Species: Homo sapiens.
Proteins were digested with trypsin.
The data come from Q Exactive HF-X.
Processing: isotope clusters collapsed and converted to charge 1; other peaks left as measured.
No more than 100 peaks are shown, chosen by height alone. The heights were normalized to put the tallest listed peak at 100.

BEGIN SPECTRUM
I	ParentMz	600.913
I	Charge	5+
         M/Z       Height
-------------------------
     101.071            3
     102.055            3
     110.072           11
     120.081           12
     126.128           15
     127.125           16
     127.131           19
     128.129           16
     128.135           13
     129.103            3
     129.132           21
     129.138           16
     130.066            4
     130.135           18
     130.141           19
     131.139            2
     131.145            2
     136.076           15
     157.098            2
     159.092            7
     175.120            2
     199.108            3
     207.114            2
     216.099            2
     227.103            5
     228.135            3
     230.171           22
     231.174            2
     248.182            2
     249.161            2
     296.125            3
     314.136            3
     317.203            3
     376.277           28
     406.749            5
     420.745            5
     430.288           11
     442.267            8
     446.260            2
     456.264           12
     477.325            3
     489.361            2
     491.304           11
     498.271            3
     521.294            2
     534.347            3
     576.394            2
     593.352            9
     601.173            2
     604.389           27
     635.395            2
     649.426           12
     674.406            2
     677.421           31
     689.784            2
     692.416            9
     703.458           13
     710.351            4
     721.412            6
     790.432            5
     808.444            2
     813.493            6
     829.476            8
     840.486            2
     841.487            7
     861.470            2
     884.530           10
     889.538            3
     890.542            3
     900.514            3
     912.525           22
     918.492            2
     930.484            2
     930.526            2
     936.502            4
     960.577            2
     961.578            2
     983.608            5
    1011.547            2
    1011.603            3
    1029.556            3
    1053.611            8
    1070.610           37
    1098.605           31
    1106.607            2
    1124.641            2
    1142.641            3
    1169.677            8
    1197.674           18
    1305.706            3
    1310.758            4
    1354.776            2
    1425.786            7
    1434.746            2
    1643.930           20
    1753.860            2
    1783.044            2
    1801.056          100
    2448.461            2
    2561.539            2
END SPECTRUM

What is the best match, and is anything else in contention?
(tmt)-SLYQSAGVAPESFEYIEAHGTGTK(tmt)
Est. probability: 0.99

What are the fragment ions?
y1 +K(tmt) (376.28), y2 +T (477.33), y3 +G (534.35), y4 +T (635.40), y5 +G (692.42), y6 +H (829.48), y7 +A (900.51), y8 +E (1029.56), y9 +I (1142.64), y10 +Y (1305.71), y11 +E (1434.75), b1 +(tmt)-S (317.20), b2 +L (430.29), b3 +Y (593.35), b4 +Q (721.41), b5 +S (808.44), b7 +AG (936.50), b9 +VA (1106.61), y5-H2O (674.41), y8-H2O (1011.55), y9-H2O (1124.64), b5-H2O (790.43), b6-H2O (861.47), b7-H2O (918.49), int SAG (216.10), int AGV (228.14), int PES-H2O (296.13), int PES (314.14), immonium Q (101.07), immonium E (102.06), immonium H (110.07), immonium F (120.08), immonium Y (136.08), whole tag (230.17), reporter (126.13), reporter (127.13), reporter (127.13), reporter (128.13), reporter (128.14), reporter (129.13), reporter (129.14), reporter (130.14), reporter (130.14), reporter (131.14), reporter (131.15), whole tag M+1 (231.17)

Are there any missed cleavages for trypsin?
No missed cleavages.